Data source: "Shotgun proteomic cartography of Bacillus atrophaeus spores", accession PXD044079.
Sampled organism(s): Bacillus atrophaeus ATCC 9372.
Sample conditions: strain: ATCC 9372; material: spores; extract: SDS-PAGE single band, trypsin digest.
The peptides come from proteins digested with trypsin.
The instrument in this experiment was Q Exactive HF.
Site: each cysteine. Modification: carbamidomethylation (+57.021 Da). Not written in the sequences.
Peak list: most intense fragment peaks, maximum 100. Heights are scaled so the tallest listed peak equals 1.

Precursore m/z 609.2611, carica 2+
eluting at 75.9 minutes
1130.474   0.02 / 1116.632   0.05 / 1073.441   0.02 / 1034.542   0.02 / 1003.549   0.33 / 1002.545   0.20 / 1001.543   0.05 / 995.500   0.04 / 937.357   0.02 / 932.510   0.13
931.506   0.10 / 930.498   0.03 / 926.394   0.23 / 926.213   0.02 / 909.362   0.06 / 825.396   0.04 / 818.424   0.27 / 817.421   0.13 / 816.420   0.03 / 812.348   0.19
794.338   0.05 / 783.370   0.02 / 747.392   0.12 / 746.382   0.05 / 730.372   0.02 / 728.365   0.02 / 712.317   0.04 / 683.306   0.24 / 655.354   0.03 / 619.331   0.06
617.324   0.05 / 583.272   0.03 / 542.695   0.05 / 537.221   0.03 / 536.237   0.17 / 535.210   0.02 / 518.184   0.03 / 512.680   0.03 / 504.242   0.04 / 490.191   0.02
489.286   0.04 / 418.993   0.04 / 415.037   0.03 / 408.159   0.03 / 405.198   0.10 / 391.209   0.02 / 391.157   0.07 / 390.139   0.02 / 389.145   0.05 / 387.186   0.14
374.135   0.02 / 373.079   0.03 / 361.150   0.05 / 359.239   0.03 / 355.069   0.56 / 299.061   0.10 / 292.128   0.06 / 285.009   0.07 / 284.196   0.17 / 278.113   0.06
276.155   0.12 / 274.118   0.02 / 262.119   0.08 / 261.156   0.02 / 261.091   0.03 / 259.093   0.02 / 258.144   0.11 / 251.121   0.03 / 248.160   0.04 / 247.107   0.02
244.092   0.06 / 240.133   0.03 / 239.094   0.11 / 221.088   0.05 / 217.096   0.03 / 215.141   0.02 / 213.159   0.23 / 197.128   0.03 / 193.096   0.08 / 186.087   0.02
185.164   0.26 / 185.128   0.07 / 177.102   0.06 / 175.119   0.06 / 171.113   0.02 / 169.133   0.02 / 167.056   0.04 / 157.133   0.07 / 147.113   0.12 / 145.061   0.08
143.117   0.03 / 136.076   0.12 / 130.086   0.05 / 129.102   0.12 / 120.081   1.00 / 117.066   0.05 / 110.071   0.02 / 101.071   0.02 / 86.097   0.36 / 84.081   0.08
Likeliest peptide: SGFNEFMEEK
Estimated probability: 99%
Mods: none
Monoisotopic mass: 1216.5070 Da
Error: +0.5 ppm
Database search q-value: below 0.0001
Precursor neutral mass: 1216.508 Da
Order not shown by the fragments: none
Explained peaks: 84.081 (Imm-K-NH3), 117.066 (a2), 120.081 (Imm-F), 129.102 (y1-H2O), 130.086 (y1-NH3), 145.061 (b2), 147.113 (y1), 258.144 (y2-H2O), 274.118 (b3-H2O), 276.155 (y2), 292.128 (b3), 387.186 (y3-H2O), 389.145 (b4-NH3), 405.198 (y3), 408.159 (int. EFM), 518.184 (b5-NH3), 535.210 (b5), 536.237 (y4), 683.306 (y5), 794.338 (y6-H2O), 812.348 (y6), 909.362 (y7-NH3), 926.394 (y7), 1130.474 (y9)